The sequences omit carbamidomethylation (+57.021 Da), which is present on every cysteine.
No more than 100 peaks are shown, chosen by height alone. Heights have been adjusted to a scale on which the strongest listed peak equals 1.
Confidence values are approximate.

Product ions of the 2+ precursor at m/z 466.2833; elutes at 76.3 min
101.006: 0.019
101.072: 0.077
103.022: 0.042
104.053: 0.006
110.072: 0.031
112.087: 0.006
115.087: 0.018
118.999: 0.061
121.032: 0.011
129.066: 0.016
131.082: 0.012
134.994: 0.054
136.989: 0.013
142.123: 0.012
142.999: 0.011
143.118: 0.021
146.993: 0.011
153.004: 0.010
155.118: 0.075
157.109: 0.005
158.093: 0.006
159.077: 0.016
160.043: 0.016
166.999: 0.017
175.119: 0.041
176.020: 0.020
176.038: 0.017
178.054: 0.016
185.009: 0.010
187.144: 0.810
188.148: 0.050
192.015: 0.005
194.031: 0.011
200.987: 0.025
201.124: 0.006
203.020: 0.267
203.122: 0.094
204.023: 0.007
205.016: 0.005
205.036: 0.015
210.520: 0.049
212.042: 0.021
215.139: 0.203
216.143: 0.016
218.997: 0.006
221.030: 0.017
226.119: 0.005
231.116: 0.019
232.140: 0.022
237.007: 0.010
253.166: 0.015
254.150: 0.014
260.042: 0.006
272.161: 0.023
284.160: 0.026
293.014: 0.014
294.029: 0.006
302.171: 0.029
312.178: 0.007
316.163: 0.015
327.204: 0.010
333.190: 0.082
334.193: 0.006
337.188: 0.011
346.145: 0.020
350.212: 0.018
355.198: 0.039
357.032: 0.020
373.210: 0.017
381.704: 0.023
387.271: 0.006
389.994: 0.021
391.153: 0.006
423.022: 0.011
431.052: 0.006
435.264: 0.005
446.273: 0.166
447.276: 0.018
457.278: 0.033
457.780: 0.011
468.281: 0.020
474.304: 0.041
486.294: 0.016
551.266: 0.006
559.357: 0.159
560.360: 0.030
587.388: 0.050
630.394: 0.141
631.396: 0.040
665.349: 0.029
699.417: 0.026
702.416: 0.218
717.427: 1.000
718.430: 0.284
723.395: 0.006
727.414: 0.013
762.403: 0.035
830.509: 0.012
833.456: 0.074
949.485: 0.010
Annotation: y1 = 175.119 | y2 = 232.140 | y3 = 333.190 | y4 = 446.273 | y5 = 559.357 | y6 = 630.394 | y7 = 717.427 | y8 = 830.509 | b2 = 215.139 | b3 = 302.171 | b4 = 373.210 | b5 = 486.294 | y1-H2O = 157.109 | y1-NH3 = 158.093 | y3-NH3 = 316.163 | y7-H2O = 699.417 | y7-H2O^2 = 350.212 | b3-H2O = 284.160 | b4-H2O = 355.198 | b5-H2O = 468.281 | a2 = 187.144 | parent-H2O^2 = 457.278 | internal-SA-CO = 131.082 | internal-SA = 159.077 | internal-LS = 201.124 | internal-LSA-H2O = 254.150 | internal-LSA = 272.161 | imm. R-NH3 = 112.087 | a2 iso1 = 188.148 | b2 iso1 = 216.143 | y3 iso1 = 334.193 | y4 iso1 = 447.276 | parent-H2O^2 iso1 = 457.780 | y5 iso1 = 560.360 | y6 iso1 = 631.396 | y7 iso1 = 718.430
Best hit: TLSALLTGR
Conf.: 99%
Explained intensity: 65%; Bond coverage: 8 of 8; Source protein: Rho guanine nucleotide exchange factor 40 (ARHGEF40, Q8TER5); Protein positions: 1406-1414; Species: Homo sapiens; Observed mass: 930.552 Da; Stretches of unproven order: none

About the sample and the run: Taxon: Homo sapiens. Sample details: strain: U2OS; material: cells; method: Q Exactive HF. Digestion was done with trypsin. Fragmentation was done with HCD.